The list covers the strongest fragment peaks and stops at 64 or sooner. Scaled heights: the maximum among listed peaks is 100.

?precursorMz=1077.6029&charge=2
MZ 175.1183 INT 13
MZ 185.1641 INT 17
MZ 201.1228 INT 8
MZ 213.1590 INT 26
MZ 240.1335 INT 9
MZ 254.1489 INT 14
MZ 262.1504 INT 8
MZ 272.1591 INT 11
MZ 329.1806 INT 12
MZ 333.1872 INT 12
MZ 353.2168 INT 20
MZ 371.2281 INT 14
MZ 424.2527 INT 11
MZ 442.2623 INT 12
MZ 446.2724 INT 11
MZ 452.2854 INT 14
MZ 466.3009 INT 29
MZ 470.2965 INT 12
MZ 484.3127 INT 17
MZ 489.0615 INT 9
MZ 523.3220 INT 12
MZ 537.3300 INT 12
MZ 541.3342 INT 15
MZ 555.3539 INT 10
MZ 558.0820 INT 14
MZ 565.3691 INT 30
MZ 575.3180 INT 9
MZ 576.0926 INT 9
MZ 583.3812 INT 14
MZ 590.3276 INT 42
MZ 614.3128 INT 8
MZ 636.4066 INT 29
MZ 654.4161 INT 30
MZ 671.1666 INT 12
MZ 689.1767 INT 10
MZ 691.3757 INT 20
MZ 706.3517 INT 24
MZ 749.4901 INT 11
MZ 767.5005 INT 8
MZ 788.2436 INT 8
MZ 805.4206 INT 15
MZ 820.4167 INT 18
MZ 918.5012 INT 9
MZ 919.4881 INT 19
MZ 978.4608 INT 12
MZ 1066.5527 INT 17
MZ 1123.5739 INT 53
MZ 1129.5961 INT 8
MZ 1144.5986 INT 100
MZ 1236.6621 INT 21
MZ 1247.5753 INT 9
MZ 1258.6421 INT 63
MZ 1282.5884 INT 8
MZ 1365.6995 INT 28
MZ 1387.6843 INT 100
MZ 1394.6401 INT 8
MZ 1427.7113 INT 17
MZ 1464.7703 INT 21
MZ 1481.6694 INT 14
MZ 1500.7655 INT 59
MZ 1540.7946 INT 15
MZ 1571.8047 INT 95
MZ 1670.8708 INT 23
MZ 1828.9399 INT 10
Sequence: VILGTVAIENPELVMELASR
Certainty: probable
Chemical formula: C95H164N24O30S
Error: +6.8 ppm
Bonds covered: 16 of 19
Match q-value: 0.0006
Precursor neutral mass: 2153.191 Da
Labelled peaks: y1 175.1183, a2 185.1641, internal TV 201.1228, b2 213.1590, internal LGT-H2O 254.1489, y2 262.1504, internal LGT 272.1591, internal GTVA 329.1806, y3 333.1872, internal LGTV 371.2281, y4 446.2724, b5-H2O 466.3009, b5 484.3127, b6-H2O 565.3691, y5 575.3180, b6 583.3812, b7-H2O 636.4066, b7 654.4161, y6 706.3517, b8-H2O 749.4901, b8 767.5005, y7 805.4206, y8 918.5012, y10 1144.5986, y11 1258.6421, y12 1387.6843, y13 1500.7655, y14 1571.8047, y15 1670.8708, y17 1828.9399

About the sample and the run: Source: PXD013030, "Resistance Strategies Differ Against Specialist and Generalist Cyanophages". Sample details: organism: Synechococcus; treatment: cyanophage infection. The proteins underwent trypsin digestion. For these measurements the instrument was Q Exactive and fragmentation was done by HCD.